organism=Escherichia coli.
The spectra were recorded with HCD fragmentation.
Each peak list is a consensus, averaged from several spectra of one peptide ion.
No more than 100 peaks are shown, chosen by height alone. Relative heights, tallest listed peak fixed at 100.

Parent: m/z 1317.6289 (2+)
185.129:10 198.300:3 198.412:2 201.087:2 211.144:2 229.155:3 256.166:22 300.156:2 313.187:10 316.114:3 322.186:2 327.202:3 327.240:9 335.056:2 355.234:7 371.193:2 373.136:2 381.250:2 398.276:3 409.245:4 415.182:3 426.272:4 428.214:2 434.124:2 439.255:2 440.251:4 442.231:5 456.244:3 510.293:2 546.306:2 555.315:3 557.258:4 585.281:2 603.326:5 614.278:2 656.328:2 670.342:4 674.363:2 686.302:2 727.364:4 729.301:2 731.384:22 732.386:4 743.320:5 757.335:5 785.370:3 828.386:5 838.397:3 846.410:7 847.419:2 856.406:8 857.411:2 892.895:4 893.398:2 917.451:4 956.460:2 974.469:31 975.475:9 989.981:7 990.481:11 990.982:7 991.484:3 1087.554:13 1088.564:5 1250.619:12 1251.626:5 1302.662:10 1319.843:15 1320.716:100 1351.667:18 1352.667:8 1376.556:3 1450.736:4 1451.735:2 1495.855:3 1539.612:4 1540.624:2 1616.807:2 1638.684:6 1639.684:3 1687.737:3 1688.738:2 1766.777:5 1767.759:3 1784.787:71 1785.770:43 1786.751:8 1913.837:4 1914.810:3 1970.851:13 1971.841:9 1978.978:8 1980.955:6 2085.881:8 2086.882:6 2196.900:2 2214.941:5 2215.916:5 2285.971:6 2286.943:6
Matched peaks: 409.245 is y3, 546.306 is y4, 603.326 is y5, 674.363 is y6, 731.384 is y7, 846.410 is y8, 917.451 is y9, 974.469 is y10, 1087.554 is y11, 1250.619 is y12, 1351.667 is y13, 1450.736 is y14, 313.187 is b3, 229.155 is y2-NH3, 956.460 is y10-H2O, 838.397 is b9-NH3, 256.166 is int(IAA), 300.156 is int(VAE), 316.114 is int(AED), 355.234 is int(IAAV), 371.193 is int(AVAE), 373.136 is int(AEDG), 415.182 is int(VAED), 732.386 is y7 13C, 847.419 is y8 13C, 975.475 is y10 13C, 1088.564 is y11 13C, 1251.626 is y12 13C, 1352.667 is y13 13C, 1451.735 is y14 13C
Leading candidate: QIAAVAEDGEPCVTYIGADGAGHYVK 98%
Mods: none
Formula: C115H176N30O39S
Calculated mass: 2633.2432 Da
Residues whose order the peaks leave open: Q1-A3, A4-C12, Y24-K26